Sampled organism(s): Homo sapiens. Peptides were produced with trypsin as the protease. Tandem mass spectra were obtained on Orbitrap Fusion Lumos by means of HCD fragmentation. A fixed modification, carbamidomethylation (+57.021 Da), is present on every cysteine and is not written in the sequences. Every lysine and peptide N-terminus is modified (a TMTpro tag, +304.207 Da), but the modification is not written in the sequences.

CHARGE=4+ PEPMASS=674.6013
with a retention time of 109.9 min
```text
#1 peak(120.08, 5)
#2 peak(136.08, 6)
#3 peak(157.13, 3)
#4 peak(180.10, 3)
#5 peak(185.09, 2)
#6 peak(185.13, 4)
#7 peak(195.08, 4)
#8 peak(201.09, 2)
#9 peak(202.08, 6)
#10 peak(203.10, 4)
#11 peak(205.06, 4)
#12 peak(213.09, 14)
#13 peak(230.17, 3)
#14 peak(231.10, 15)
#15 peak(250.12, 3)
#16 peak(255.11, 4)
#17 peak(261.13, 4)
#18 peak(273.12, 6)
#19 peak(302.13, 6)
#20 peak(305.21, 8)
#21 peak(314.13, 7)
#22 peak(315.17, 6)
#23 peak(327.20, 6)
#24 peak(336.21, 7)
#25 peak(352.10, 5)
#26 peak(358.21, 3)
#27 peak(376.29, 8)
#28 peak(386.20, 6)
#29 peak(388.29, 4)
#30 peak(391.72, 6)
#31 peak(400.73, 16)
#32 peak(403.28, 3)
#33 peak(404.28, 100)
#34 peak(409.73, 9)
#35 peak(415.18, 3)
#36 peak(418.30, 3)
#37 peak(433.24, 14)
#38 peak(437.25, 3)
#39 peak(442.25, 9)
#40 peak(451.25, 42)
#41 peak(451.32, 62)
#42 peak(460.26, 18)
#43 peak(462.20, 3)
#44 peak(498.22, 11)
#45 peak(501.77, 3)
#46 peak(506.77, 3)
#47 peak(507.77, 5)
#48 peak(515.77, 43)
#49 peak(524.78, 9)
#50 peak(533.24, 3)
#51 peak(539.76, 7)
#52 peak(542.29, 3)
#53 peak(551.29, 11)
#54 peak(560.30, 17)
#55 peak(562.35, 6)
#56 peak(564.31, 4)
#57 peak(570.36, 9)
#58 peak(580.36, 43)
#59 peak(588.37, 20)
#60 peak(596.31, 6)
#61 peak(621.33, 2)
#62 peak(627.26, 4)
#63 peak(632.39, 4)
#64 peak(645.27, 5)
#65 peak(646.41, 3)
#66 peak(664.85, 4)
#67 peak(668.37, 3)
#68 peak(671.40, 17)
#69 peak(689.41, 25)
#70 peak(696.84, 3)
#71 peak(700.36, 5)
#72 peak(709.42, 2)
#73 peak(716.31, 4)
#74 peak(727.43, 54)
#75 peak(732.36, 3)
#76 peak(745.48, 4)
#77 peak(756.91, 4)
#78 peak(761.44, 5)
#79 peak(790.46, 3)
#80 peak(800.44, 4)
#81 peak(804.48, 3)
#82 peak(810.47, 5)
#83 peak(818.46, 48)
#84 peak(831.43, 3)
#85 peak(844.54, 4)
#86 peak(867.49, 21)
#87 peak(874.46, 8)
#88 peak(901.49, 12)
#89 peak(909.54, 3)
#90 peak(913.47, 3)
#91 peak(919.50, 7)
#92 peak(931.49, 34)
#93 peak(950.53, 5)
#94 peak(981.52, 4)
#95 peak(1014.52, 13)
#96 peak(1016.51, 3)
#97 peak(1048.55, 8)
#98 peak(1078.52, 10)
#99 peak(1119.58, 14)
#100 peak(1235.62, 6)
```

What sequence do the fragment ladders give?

The 4+ precursor ion, m/z 674.6013, has neutral mass 2694.376 Da.

The y series goes from the C-terminus, and its starting value is water plus a proton (19.018):
y1 451.32: +432.30 = K(+304.21)
y2 580.36: +129.04 = E
y3 727.43: +147.07 = F
y4 874.46: +147.03 = M(+15.99)
y5 931.49: +57.03 = G
y6 1078.52: +147.03 = M(+15.99)
How far from the last y ion to MH+? 1616.86 = a gap of unknown composition

Series: b; read from: N-terminus; start: a proton (1.007):
b1 404.28: +403.27 = V with the terminal +304.21
b3 588.37: +184.09 = a gap (could be P + S, in either order)
b4 689.41: +101.04 = T
b5 818.46: +129.05 = E
b6 919.50: +101.04 = T
b7 1048.55: +129.05 = E
b8 1119.58: +71.03 = A

Between the cleavages of b 1119.58 and y 1078.52, by the precursor mass: 498.29 = a gap of unknown composition

What the steps support is V[184.09 Da]TETEA[498.29 Da]M(ox)GM(ox)FEK; they leave the rest open.

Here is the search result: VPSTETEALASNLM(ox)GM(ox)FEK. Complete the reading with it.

184.09: PS, 184.085 by calculation
498.29: LASNL, 498.280 by calculation
The whole peptide comes to 2694.374 Da, against 2694.376 measured.

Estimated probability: 99%
Assigned peaks:
  451.32 y1
  580.36 y2
  727.43 y3
  874.46 y4
  931.49 y5
  1078.52 y6
  539.76 y6++
  596.31 y7++
  696.84 y9++
  732.36 y10++
  404.28 b1
  588.37 b3
  689.41 b4
  818.46 b5
  919.50 b6
  1048.55 b7
  1119.58 b8
  562.35 y2-H2O
  709.42 y3-H2O
  810.47 y4-CH4SO
  867.49 y5-CH4SO
  913.47 y5-H2O
  1014.52 y6-CH4SO
  507.77 y6-CH4SO++
  564.31 y7-CH4SO++
  664.85 y9-CH4SO++
  700.36 y10-CH4SO++
  570.36 b3-H2O
  671.40 b4-H2O
  800.44 b5-H2O
  901.49 b6-H2O
  376.29 a1
  790.46 a5
  157.13 internal-AL-CO
  185.09 internal-PS
  185.13 internal-AL
  201.09 internal-EA
  202.08 internal-SN
  203.10 internal-TE-CO
  205.06 internal-M(ox)G
  213.09 internal-TE-H2O
  231.10 internal-TE
  255.11 internal-ASN-H2O
  261.13 internal-LM(ox)
  273.12 internal-ASN
  302.13 internal-TEA
  315.17 internal-SNL
  352.10 internal-M(ox)GM(ox)
  386.20 internal-LASN
  415.18 internal-PSTE
  462.20 internal-SNLM(ox)
  645.27 internal-PSTETE
  120.08 F immonium
  305.21 whole tag